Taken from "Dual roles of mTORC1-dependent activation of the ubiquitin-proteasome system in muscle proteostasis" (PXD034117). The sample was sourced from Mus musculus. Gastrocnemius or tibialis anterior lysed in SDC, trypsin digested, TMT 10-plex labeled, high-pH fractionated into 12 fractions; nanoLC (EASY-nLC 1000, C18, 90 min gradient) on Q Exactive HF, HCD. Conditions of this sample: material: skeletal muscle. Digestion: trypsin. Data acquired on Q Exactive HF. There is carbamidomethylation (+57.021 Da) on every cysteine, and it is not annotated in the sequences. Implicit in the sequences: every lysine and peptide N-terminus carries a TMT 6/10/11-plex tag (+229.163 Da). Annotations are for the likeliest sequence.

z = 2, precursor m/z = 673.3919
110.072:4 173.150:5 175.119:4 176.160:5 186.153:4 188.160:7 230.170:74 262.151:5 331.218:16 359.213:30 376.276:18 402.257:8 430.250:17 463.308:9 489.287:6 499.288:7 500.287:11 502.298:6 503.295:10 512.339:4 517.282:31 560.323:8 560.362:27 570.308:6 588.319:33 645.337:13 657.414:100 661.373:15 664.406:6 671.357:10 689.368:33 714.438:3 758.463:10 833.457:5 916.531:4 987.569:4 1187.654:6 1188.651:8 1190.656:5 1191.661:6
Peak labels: {"y1+": 376.276, "y2+": 463.308, "y3+": 560.362, "y4+": 657.414, "y5+": 758.463, "y7+": 916.531, "y8+": 987.569, "b1+": 359.213, "b2+": 430.250, "b3+": 517.282, "b4+": 588.319, "b5+": 689.368, "b4-H2O+": 570.308, "b5-H2O+": 671.357, "a1+": 331.218, "a2+": 402.257, "a3+": 489.287, "a4+": 560.323, "a5+": 661.373, "whole tag": 230.170}
Suggested sequence: EASATPPSK (0.99)
Modifications: only the fixed ones
Monoisotopic mass: 1344.7655 Da
Backbone bonds with an ion: 8 of 8
Protein: Nascent polypeptide-associated complex subunit alpha, muscle-specific form (Naca, P70670)
Location: 1315-1323
Observed mass: 1344.769 Da